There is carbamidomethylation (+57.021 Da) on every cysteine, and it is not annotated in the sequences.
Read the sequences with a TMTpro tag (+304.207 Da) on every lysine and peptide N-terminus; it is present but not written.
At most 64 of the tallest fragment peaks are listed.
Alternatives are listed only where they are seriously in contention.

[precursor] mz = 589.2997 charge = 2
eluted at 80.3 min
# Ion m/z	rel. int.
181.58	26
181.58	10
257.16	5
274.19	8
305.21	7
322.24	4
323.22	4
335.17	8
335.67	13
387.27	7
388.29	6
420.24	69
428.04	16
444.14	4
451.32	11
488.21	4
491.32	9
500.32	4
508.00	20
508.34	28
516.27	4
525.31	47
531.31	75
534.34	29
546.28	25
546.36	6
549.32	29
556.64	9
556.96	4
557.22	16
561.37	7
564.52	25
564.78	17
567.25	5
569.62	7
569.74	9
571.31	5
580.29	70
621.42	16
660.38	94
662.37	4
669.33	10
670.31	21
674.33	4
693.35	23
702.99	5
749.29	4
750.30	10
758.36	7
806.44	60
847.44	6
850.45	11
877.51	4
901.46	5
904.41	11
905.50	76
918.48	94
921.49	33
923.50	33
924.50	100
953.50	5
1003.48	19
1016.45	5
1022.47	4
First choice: DGS(+79.97)FLVR
Confidence: 0.90
Other contenders: DGS(+79.97)FIVR (0.05)
I/L variants: identical fragment masses.
PTMs: phosphorylation on S3 | Chemical formula: C43[13C]7H82N11[15N]2O17P | Precursor error: -1.4 ppm | Share of listed intensity explained: 33% | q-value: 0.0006
Fragment matches for the leading candidate: 257.16 -> y2-NH3, 274.19 -> y2, 305.21 -> whole tag, 387.27 -> y3, 420.24 -> b1, 534.34 -> y4, 546.28 -> b3-H3PO4, 660.38 -> y6-H3PO4, 693.35 -> b4-H3PO4, 758.36 -> y6, 806.44 -> b5-H3PO4, 904.41 -> b5, 905.50 -> b6-H3PO4, 1003.48 -> b6

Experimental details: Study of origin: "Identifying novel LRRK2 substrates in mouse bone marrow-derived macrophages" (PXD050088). The sample was sourced from Mus musculus. Sample conditions: material: bone marrow-derived macrophages. The protease used was trypsin. These are CID spectra acquired on Orbitrap Eclipse.